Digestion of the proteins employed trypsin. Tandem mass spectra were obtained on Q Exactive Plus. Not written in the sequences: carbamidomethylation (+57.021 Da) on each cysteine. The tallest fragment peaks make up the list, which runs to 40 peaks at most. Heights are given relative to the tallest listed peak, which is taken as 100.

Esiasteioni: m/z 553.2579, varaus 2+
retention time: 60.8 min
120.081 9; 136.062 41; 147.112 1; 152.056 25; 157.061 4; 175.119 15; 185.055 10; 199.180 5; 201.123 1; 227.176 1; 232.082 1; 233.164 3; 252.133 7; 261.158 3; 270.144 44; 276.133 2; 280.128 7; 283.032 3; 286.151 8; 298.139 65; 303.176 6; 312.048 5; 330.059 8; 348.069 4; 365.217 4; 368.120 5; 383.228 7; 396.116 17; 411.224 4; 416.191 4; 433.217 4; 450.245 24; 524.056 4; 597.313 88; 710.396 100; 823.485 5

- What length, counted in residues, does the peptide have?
  Length: 8 residues.

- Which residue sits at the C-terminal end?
  Arginine, R.

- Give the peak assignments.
  immonium F 120.081 | y_1 175.119 | b_2-H3PO4 185.055 | internal II-CO 199.180 | internal II 227.176 | internal IF-CO 233.164 | internal IF 261.158 | internal FQ 276.133 | b_2 283.032 | y_2-NH3 286.151 | b_3-H3PO4 298.139 | y_2 303.176 | a_3 368.120 | b_3 396.116 | b_4-H3PO4 411.224 | y_3-NH3 433.217 | y_3 450.245 | y_4 597.313 | y_5 710.396 | y_6 823.485

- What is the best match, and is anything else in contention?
  S(+79.97)DIIFFQR 0.99

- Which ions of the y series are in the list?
  y1, y2, y3, y4, y5 and y6.

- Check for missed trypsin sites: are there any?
  Count: 0.